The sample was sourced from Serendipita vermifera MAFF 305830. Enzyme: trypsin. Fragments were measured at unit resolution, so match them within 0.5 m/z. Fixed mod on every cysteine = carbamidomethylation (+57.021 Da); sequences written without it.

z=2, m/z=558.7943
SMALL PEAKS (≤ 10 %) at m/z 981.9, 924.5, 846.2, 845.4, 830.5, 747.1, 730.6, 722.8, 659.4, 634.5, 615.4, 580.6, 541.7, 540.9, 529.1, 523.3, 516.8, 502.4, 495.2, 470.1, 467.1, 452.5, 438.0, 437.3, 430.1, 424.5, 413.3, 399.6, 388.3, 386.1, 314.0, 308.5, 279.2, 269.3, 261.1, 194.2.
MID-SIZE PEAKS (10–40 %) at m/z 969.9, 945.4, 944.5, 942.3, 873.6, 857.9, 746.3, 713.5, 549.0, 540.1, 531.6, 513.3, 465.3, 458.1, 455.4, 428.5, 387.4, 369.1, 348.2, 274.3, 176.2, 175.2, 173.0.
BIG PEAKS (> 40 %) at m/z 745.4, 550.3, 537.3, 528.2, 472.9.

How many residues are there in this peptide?
10 residues long.

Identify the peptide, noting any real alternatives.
{"TAAQWGDLVR": "high"}

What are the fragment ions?
- 745.4: y6
- 472.9: y8²⁺
- 550.3: precursor-H2O²⁺
- 944.5: y8
- 387.4: y3
- 746.3: y6 13C
- 274.3: y2
- 873.6: y7
- 369.1: y3-H2O
- 175.2: y1
- 173.0: b2
- 388.3: y3 13C
- 730.6: b7
- 502.4: y4
- 924.5: b9-H2O
- 615.4: b6
- 437.3: y7²⁺

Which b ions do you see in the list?
b2, b6 and b7.

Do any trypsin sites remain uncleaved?
It has none.

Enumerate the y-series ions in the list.
y1, y2, y3, y4, y6, y7 and y8.